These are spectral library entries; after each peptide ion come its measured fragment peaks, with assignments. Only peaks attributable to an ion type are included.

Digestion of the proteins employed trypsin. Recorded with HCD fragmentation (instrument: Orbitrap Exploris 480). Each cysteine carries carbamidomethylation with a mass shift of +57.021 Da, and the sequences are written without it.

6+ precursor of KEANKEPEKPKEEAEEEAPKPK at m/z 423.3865
• 102.0551 ... 999 Imm-E
• 129.1026 ... 924 y1-H2O
• 147.1134 ... 69 y1
• 226.1545 ... 277 y2-H2O
• 235.1602 ... 234 y4^2
• 240.1347 ... 68 b2-H2O
• 244.1660 ... 401 y2
• 270.6802 ... 129 y5^2
• 326.1964 ... 125 y6-H2O^2
• 341.6805 ... 71 b6-H2O^2
• 342.1729 ... 233 b6-NH3^2
• 350.6847 ... 80 b6^2
• 372.2644 ... 84 y3
• 390.7146 ... 227 y7-H2O^2
• 420.3917 ... 127 parent-H2O^6
• 420.5523 ... 616 parent-NH3^6
• 420.7172 ... 579 parent-NH3^6 13C
• 426.2066 ... 77 b4-NH3
• 443.2314 ... 80 b4
• 455.2365 ... 423 y8-H2O^2
• 464.2454 ... 125 y8^2
• 469.3148 ... 449 y4
• 484.2415 ... 82 int. KEPE
• 494.5897 ... 212 y13^3
• 540.3503 ... 88 y5
• 579.9609 ... 90 b15^3
• 580.2941 ... 141 y15^3
• 622.9758 ... 85 b16^3
• 669.3889 ... 65 y6
How sure: 90%